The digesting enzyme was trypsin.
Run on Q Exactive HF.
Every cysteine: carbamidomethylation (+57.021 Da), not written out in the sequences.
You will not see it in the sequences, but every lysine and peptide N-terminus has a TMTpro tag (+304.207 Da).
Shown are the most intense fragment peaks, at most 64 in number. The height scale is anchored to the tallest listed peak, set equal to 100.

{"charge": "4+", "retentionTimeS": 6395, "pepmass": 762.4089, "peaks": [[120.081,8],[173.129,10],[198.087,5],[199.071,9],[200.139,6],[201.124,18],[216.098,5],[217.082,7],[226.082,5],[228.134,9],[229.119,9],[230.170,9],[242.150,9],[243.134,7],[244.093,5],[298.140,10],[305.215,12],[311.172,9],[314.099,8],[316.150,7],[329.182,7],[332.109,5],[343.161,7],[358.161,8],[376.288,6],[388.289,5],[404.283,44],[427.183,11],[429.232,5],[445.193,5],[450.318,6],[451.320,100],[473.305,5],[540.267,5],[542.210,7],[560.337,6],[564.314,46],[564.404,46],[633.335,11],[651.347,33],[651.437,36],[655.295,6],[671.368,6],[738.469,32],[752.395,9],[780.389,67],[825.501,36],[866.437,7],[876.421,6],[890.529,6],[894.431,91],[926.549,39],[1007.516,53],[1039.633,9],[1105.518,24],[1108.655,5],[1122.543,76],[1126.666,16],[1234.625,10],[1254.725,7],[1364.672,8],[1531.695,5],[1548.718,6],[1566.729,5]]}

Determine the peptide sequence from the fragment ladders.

A precursor at m/z 762.4089 with charge 4+ means a neutral mass of 3045.606 Da.

y series read C-terminus first; origin at water plus a proton (19.018):
y1 451.320: +432.302 = K(+304.21)
y2 564.404: +113.084 = L/I
y3 651.437: +87.033 = S
y4 738.469: +87.032 = S
y5 825.501: +87.032 = S
y6 926.549: +101.048 = T
y7 1039.633: +113.084 = L/I
y8 1126.666: +87.033 = S
y9 1254.725: +128.059 = Q
What is left from the last y ion to MH+: 1791.89 = a gap that this step does not resolve

Reading the b ions from the N-terminus, with a proton (1.007) as the start:
b1 404.283: +403.276 = V with the terminal +304.21
b2 564.314: +160.031 = C(+57.02)
b3 651.347: +87.033 = S
b4 780.389: +129.042 = E
b5 894.431: +114.042 = N
b6 1007.516: +113.085 = L/I
b7 1122.543: +115.027 = D
b9 1364.672: +242.129 = a gap that may be E + L/I (this step gives no order)
b11 1566.729: +202.057 = a gap that may be D + S (this step gives no order)

Joining the ladders at b 1566.729 and y 1254.725: 226.17 = perhaps L/I + L/I

Putting the steps together: VCSENLD[242.129][202.057][226.17]QSLTSSSLK. This is not a full sequence. L is written for L/I.

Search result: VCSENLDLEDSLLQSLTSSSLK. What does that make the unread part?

Gap 242.129 -> LE (242.127)
Gap 202.057 -> DS (202.059)
Gap 226.17 -> LL (226.168)
The whole peptide comes to 3045.604 Da, against 3045.606 measured.

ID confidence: 99%
Peak annotations:
173.129 SL-CO internal
198.087 QS-H2O internal
199.071 SE-H2O internal
200.139 NL-CO internal
201.124 SL internal
216.098 QS internal
217.082 SE internal
226.082 EN-H2O internal
228.134 NL internal
229.119 LD internal
242.150 LQ internal
243.134 LE internal
244.093 EN internal
298.140 DSL-H2O internal
305.215 intact tag
311.172 LQS-H2O internal
314.099 EDS-H2O internal
316.150 DSL internal
329.182 LQS internal
332.109 EDS internal
343.161 NLD internal
358.161 DLE internal
376.288 a1
404.283 b1
429.232 DSLL internal
445.193 LEDS internal
451.320 y1
564.314 b2
564.404 y2
633.335 b3-H2O
651.347 b3
651.437 y3
738.469 y4
752.395 a4
780.389 b4
825.501 y5
866.437 a5
876.421 b5-H2O
894.431 b5
926.549 y6
1007.516 b6
1039.633 y7
1105.518 b7-NH3
1108.655 y8-H2O
1122.543 b7
1126.666 y8
1254.725 y9
1364.672 b9
1548.718 b11-H2O
1566.729 b11